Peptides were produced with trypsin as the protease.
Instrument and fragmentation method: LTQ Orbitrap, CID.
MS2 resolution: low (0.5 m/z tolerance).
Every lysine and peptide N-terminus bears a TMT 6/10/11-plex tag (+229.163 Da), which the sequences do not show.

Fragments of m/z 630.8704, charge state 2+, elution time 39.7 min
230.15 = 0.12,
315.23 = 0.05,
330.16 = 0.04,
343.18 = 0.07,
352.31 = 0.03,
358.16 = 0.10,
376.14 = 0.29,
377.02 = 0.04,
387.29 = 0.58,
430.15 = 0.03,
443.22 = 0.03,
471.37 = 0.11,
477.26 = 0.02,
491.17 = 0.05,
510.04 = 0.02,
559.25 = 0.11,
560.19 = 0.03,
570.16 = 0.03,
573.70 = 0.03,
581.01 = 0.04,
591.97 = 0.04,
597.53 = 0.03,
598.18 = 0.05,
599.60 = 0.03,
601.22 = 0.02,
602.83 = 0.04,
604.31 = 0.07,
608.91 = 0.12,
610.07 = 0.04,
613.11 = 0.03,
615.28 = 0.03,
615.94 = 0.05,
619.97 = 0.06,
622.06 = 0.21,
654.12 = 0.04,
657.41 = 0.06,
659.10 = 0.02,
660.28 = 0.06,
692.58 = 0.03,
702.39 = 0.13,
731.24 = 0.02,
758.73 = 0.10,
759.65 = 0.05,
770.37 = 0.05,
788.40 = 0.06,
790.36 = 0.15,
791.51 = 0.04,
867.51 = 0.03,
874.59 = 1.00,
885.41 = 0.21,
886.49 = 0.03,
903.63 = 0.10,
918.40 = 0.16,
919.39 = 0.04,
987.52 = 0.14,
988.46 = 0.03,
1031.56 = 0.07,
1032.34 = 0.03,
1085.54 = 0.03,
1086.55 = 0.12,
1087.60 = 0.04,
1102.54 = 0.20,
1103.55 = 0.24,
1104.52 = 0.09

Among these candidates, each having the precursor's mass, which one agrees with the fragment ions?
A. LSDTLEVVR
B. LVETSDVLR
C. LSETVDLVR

Candidate C, LSETVDLVR.

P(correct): 99%
Peak identities:
mz,ion
315.23,a_1
343.18,b_1
387.29,y_3
430.15,b_2
559.25,b_3
560.19,b_3 isotope
601.22,y_5
622.06,precursor-H2O++
660.28,b_4
702.39,y_6
874.59,b_6
918.40,y_8
919.39,y_8 isotope
987.52,b_7
988.46,b_7 isotope
1086.55,b_8
1087.60,b_8 isotope